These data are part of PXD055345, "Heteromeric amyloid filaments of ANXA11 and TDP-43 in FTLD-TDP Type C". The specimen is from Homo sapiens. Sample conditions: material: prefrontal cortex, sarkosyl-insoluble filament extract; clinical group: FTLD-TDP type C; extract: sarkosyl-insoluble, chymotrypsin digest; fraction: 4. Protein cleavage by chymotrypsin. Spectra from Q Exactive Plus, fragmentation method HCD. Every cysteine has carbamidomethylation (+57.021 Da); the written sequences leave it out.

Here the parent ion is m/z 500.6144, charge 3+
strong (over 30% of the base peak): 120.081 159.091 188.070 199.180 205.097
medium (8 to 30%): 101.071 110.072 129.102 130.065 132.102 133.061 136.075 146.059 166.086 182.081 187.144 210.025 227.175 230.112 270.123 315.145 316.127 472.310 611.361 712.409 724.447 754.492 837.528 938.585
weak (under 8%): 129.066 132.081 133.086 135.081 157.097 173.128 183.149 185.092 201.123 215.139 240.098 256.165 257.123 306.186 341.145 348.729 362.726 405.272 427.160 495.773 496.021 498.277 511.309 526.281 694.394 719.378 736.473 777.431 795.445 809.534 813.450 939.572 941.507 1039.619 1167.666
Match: LINNRLITTQQW (very strong, 99%)
Molecular formula: C67H110N20O19 | Theoretical neutral mass: 1498.8256 Da | Cleavages seen: 8 of 11 | Source protein: ATP synthase F(0) complex subunit a (MT-ATP6, P00846) | Residues: 37-48 | Measured neutral mass: 1498.821 Da
Peaks accounted for:
  199.180 a2
  205.097 y1
  159.091 imm(W)
  101.071 imm(Q)
  837.528 b7
  611.361 b5
  316.127 y2-NH3
  724.447 b6
  227.175 b2
  315.145 y2-H2O
  938.585 b8
  306.186 b5(2+)
  362.726 b6(2+)
  498.277 internal INNR
  1167.666 b10
  809.534 a7
  1039.619 b9
  511.309 b9-H2O(2+)